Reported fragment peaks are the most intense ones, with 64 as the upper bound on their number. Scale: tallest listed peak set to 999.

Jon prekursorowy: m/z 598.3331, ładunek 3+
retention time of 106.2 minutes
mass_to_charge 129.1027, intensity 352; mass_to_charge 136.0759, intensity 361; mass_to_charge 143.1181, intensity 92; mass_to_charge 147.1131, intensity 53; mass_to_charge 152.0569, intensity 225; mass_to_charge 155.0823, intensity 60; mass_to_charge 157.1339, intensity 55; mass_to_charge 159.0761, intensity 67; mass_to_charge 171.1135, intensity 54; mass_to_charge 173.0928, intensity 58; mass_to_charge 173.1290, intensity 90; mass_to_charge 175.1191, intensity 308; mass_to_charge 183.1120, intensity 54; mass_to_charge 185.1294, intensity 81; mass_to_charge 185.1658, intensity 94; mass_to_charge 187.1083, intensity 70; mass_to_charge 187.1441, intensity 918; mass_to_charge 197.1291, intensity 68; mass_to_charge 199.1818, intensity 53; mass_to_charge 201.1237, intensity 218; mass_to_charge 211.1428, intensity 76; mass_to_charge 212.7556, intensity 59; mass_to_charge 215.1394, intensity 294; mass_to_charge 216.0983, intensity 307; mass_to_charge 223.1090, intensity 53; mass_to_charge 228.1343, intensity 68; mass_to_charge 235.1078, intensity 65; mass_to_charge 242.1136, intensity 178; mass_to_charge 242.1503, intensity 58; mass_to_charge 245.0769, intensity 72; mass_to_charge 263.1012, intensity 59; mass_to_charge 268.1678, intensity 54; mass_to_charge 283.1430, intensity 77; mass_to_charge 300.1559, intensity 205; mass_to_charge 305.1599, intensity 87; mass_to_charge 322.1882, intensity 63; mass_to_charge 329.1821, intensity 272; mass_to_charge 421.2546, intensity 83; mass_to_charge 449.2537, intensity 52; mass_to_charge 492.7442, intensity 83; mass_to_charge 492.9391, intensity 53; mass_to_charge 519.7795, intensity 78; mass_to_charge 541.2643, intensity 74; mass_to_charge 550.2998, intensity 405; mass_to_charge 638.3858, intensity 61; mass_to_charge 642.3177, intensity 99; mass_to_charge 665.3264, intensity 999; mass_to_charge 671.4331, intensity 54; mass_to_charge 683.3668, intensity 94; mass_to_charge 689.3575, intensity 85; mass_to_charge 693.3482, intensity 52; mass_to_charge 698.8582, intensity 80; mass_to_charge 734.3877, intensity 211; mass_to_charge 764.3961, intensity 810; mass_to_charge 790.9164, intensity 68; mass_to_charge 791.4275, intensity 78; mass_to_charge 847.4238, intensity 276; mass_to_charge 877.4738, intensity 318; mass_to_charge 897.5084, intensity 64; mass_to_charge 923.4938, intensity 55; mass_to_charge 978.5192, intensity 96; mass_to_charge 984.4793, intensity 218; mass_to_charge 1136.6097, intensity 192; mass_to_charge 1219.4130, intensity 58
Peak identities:
175.12: y1+ +R
322.19: y2+ +F
421.25: y3+ +V
550.30: y4+ +E
665.33: y5+ +D
764.40: y6+ +V
877.47: y7+ +L
978.52: y8+ +T
215.14: b2+ +TI
305.16: y2-NH3+
197.13: b2-H2O+
638.39: b6-H2O+
897.51: b9-H2O+
187.14: a2+
155.08: internal AT-H2O
159.08: internal SA
173.09: internal AT
173.13: internal IS-CO
183.11: internal IS-H2O
201.12: internal IS
216.10: internal SQ
242.15: internal QL
245.08: internal DE
329.18: internal ISQ
Candidates:
1. TISQLLSATLVDEVFR isolated at M+1 (high, 90%)
Elemental formula: C80H134N20O26; Backbone bonds with an ion: 9 of 15

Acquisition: Sample organism: Homo sapiens. The sample: material: lung tissue; clinical group: lung adenocarcinoma tumor; method: nanoLC-MS/MS, Q Exactive Plus, data-dependent, label-free. Fragmented using HCD.